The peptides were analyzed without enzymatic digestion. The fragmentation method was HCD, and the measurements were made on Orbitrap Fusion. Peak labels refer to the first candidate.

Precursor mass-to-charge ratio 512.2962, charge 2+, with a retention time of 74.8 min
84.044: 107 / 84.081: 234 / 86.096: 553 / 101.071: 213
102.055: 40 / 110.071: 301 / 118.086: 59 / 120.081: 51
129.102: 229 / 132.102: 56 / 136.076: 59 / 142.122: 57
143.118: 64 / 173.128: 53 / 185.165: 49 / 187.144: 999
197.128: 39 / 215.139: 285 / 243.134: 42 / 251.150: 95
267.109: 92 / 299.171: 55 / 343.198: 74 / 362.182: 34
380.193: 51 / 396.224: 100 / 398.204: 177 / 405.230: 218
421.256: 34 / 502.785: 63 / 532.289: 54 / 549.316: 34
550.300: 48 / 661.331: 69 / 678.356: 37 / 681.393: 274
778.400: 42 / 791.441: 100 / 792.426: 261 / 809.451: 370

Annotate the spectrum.
84.044 = imm E-18 | 86.096 = imm L/I | 101.071 = imm Q | 102.055 = imm E | 110.071 = imm H | 132.102 = y1 | 187.144 = a2 | 197.128 = b2-18 | 215.139 = b2 | 243.134 = y2-18 | 251.150 = int(LH) | 267.109 = int(HE) | 299.171 = int(IQG) | 343.198 = b3 | 380.193 = y3-18 | 396.224 = y7-18^2 | 398.204 = y3 | 405.230 = y7^2 | 421.256 = int(GILH) | 681.393 = y6 | 791.441 = y7-18 | 792.426 = y7-17 | 809.451 = y7

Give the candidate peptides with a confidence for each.
TIQGILHEI, probability 99%

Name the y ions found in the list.
y1, y3, y6 and y7.